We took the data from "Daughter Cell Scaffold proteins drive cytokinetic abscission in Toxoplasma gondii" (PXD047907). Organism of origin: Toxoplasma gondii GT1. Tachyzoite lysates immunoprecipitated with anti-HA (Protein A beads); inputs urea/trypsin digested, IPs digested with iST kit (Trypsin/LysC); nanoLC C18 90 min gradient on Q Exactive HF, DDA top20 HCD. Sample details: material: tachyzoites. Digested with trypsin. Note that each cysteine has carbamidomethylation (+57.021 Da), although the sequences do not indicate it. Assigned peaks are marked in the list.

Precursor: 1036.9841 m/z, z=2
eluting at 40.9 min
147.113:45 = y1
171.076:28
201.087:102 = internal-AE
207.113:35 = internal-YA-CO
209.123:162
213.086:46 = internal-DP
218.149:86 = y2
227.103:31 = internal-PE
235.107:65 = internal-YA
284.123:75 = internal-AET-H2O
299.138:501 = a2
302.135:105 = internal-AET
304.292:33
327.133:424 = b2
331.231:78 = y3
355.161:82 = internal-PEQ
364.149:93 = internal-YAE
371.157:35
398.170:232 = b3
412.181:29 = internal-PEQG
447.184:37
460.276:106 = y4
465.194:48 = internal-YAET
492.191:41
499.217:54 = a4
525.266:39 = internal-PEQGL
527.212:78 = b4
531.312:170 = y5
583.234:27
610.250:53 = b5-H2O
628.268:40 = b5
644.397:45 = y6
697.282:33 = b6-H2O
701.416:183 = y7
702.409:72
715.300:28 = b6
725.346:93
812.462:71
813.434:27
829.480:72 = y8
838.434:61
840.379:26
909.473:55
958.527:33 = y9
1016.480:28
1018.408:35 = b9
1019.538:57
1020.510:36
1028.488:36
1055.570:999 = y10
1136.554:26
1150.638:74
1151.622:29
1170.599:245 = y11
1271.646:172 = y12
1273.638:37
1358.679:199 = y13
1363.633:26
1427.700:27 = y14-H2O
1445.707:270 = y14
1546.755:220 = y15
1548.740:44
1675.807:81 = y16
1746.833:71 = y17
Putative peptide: YYAETSSTDPEQGLAELAK [almost certain]
Chemical formula: C90H137N21O35; Calculated mass: 2071.9586 Da; Precursor mass error: -2.4 ppm; Cleavages seen: 17 of 18; Organism: Toxoplasma gondii; Observed mass: 2071.954 Da